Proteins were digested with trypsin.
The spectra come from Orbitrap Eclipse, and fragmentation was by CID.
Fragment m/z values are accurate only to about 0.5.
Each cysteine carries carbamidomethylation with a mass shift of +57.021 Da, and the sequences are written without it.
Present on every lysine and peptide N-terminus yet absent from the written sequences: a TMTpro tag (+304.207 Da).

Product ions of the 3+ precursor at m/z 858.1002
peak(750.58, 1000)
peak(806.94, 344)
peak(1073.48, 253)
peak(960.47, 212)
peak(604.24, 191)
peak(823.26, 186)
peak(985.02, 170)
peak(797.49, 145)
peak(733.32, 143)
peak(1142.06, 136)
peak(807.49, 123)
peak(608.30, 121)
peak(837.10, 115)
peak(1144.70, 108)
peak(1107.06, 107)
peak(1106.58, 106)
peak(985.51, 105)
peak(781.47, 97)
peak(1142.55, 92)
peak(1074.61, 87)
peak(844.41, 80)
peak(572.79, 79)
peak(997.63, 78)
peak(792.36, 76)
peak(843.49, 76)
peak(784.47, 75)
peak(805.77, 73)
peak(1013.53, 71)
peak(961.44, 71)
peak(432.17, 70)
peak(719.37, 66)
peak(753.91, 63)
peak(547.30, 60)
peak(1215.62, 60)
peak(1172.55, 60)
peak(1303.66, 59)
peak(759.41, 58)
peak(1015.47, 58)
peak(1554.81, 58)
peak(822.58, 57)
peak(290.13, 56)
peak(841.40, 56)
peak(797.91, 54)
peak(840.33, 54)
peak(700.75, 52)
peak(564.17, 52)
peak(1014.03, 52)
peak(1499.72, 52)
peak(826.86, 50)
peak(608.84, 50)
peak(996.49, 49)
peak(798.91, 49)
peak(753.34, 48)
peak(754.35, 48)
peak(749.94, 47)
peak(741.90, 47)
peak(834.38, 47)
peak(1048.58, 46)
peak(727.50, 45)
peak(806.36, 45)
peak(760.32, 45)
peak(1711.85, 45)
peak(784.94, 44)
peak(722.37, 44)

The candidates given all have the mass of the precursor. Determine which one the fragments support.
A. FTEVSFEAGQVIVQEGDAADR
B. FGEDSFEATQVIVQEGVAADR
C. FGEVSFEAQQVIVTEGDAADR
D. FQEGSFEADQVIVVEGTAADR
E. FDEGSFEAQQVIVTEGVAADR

It is A, FTEVSFEAGQVIVQEGDAADR. Matched ions (b and y): 14 for A, 4 for B, 7 for C, 5 for D and 4 for E.

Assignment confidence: 0.99
Interpreted peaks:
290.13 y2
432.17 y4
547.30 y5
604.24 y6
608.30 b8^2
733.32 y7
750.58 b11^2
781.47 b4
797.91 b12-H2O^2
806.94 b12^2
960.47 y9
961.44 y9 13C
985.02 b15^2
997.63 b6-H2O
1013.53 b16^2
1015.47 b6
1073.48 y10
1074.61 y10 13C
1106.58 b18^2
1142.06 b19^2
1144.70 b7
1172.55 y11
1215.62 b8
1499.72 b11
1711.85 b13